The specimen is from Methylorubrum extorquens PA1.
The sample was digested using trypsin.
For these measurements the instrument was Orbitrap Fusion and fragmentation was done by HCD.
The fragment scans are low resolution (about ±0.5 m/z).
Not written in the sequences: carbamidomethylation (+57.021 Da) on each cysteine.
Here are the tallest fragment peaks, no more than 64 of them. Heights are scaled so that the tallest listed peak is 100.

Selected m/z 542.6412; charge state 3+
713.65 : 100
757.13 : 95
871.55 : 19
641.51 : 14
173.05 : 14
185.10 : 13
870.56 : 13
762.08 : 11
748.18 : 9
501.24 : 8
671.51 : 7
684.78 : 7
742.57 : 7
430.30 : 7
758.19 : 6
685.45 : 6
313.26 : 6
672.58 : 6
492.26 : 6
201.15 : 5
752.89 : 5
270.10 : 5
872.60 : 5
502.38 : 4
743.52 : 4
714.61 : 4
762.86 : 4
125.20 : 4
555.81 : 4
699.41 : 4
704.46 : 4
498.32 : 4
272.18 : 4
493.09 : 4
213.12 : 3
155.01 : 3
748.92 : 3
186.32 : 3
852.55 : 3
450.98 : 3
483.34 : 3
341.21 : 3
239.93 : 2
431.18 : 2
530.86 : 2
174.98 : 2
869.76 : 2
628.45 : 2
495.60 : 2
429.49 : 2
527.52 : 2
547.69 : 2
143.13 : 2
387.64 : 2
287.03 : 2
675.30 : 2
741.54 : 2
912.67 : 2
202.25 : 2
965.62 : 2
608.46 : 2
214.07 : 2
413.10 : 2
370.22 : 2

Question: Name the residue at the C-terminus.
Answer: Arginine, written R.

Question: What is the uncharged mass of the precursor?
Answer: That works out to 1624.902 Da: (m/z − 1.00728) × 3.

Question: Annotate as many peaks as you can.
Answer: 174.98 = y1 +R | 272.18 = y2 +P | 628.45 = y5 +LSR | 555.81 = y9 2+ | 641.51 = y11 2+ +GN | 713.65 = y13 2+ +GS | 757.13 = y14 2+ +S | 201.15 = b2 +LS | 748.18 = y14-H2O 2+ | 173.05 = a2 or b4 2+

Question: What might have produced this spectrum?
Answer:
* LSGSGNQIQILSRPR (prob. 0.99)

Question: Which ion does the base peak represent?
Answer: The peak at m/z 713.65 is y13 2+: the last 13 residues (GSGNQIQILSRPR), charge 2+.

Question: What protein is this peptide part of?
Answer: SDR family NAD(P)-dependent oxidoreductase (KEC54_10655, A0AAX3WK37), residues 974 to 988.

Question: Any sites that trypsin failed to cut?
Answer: No.

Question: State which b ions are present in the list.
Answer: b2.